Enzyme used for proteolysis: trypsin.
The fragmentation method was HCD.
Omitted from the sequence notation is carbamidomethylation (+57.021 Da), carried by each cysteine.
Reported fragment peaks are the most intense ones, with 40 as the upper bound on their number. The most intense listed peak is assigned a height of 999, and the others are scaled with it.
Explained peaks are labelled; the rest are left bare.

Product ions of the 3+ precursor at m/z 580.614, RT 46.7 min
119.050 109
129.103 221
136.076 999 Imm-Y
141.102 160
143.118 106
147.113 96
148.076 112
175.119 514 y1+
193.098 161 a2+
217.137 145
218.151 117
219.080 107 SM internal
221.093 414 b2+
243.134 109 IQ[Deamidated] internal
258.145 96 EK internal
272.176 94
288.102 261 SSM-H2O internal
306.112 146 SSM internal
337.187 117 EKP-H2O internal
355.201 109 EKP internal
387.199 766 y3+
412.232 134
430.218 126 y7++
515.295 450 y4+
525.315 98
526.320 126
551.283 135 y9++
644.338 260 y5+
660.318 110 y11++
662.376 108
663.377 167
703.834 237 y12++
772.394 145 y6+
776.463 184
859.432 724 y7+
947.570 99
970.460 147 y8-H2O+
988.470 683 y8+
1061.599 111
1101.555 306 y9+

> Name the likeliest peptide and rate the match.
YGISSMIQ[Deamidated]SQEKPDR, 99%